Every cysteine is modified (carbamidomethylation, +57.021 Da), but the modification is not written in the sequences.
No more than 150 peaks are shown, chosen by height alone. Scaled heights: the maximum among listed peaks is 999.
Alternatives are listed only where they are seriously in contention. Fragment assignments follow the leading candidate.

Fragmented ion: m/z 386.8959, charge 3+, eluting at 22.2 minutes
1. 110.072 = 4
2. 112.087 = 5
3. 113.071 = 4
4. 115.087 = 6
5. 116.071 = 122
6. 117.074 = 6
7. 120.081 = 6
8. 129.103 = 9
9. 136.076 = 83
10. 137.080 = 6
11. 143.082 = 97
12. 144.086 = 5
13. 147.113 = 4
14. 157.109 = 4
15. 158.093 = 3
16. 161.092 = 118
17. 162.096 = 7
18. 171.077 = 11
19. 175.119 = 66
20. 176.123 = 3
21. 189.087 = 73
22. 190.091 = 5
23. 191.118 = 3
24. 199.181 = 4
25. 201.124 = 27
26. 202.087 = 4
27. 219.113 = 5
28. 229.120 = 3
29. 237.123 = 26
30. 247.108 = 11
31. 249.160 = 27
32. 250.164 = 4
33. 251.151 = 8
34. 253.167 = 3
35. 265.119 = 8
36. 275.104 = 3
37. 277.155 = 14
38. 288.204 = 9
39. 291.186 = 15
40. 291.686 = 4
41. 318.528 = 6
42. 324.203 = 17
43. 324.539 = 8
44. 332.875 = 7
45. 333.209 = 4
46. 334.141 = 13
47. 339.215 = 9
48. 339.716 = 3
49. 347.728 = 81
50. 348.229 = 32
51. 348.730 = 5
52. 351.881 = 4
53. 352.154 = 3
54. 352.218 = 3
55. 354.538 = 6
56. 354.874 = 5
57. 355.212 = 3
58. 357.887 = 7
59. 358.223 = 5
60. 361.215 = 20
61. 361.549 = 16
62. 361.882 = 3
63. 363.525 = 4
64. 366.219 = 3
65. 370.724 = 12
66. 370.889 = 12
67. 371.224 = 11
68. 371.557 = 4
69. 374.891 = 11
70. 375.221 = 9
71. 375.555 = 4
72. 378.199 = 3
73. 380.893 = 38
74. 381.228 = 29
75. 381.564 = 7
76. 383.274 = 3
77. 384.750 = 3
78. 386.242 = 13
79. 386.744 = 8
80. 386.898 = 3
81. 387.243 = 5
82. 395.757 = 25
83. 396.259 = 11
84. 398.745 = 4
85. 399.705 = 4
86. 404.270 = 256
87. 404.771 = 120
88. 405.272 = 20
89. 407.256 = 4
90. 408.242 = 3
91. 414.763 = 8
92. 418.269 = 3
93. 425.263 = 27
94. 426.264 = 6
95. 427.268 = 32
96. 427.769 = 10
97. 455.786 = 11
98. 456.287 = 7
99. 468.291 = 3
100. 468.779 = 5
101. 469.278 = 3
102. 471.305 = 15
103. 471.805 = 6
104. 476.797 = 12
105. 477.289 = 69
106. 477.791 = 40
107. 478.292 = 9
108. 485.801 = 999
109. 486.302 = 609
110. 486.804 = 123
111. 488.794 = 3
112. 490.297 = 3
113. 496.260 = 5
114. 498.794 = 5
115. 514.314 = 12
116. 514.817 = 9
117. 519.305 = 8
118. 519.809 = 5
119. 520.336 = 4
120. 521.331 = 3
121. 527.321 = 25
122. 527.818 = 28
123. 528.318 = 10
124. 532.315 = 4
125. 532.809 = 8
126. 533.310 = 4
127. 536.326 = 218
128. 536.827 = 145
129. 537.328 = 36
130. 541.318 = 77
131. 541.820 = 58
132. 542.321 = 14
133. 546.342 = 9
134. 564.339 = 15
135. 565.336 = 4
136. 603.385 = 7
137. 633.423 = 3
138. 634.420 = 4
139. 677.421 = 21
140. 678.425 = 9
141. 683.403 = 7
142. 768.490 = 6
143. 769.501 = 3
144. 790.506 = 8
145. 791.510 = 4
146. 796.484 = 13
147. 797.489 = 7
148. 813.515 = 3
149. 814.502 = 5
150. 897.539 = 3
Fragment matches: y1 at 175.119; y2 at 288.204; y3 at 425.263; y4 2+ at 291.186; y5 2+ at 347.728; y6 2+ at 404.270; y7 2+ at 485.801; y7 3+ at 324.203; y8 2+ at 536.326; y8 3+ at 357.887; b2 at 189.087; b3 at 352.154; y1-H2O at 157.109; y1-NH3 at 158.093; y4-NH3 at 564.339; y5-NH3 at 677.421; y5-NH3 2+ at 339.215; y6-NH3 at 790.506; y6-NH3 2+ at 395.757; y7-NH3 2+ at 477.289; y8-H2O 2+ at 527.321; y8-NH3 2+ at 527.818; b2-H2O at 171.077; b3-H2O at 334.141; a2 at 161.092; precursor-H2O 3+ at 380.893; precursor 3+ at 386.898; int TY-CO at 237.123; int TY-H2O at 247.108; int YL-CO at 249.160; int HL at 251.151; int TY at 265.119; int YL at 277.155; int LIR at 383.274; int LIRH at 520.336; int YLIR at 546.342; H immonium at 110.072; R-NH3 immonium at 112.087; Y immonium at 136.076; Y immonium M+1 at 137.080; a2 M+1 at 162.096; y1 M+1 at 176.123; b2 M+1 at 190.091; int YL-CO M+1 at 250.164; y4 2+ M+1 at 291.686; y7 3+ M+1 at 324.539; y5-NH3 2+ M+1 at 339.716; y5 2+ M+1 at 348.229; y5 2+ M+2 at 348.730; y8 3+ M+1 at 358.223; precursor-H2O 3+ M+1 at 381.228; precursor-H2O 3+ M+2 at 381.564; y6-NH3 2+ M+1 at 396.259; y6 2+ M+1 at 404.771; y6 2+ M+2 at 405.272; y3 M+1 at 426.264; y7-NH3 2+ M+1 at 477.791; y7-NH3 2+ M+2 at 478.292; y7 2+ M+1 at 486.302; y7 2+ M+2 at 486.804; y8-NH3 2+ M+1 at 528.318; y8 2+ M+1 at 536.827; y8 2+ M+2 at 537.328; y5-NH3 M+1 at 678.425; y6-NH3 M+1 at 791.510
Putative IDs:
#1 STYLIRHLR: almost certain, 99%
Mods: none; Chemical formula: C52H87N17O13; Calculated monoisotopic mass: 1157.6669 Da; Mass error: -0.9 ppm; Explained intensity: 80%

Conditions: Sample conditions: run type: standard. The peptide ions were fragmented by HCD. Material: synthetic peptides.